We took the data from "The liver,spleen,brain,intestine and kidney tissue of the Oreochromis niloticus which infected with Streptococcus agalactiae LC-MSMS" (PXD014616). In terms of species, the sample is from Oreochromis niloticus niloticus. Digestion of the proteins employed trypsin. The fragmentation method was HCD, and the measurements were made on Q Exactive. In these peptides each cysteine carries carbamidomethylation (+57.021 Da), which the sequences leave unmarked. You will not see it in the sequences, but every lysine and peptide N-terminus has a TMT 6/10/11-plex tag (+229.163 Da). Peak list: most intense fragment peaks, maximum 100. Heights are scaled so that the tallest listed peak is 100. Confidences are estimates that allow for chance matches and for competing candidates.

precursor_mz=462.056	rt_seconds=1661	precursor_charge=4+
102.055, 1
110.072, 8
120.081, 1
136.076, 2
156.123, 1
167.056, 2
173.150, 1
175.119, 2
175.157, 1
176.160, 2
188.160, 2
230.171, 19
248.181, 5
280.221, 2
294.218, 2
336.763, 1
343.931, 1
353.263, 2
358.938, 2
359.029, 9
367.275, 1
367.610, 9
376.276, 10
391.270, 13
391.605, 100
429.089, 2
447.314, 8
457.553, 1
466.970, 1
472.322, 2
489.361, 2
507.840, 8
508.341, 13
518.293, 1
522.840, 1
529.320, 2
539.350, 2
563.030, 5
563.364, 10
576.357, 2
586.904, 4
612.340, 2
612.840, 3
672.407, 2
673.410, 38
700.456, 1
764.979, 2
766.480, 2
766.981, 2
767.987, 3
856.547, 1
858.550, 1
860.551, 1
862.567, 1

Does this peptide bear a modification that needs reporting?
No modifications to list.

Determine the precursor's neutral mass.
The calculation (m/z − 1.00728) × 4 returns 1844.195 Da.

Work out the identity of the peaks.
102.055  Imm-E
230.171  intact tag
294.218  b1++
353.263  b3+++
376.276  y1
391.605  b4+++
447.314  y2
457.553  precursor-H2O++++
466.970  b6+++
576.357  y3
586.904  b4++
673.410  y4

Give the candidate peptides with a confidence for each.
KIKDPEAK [confident]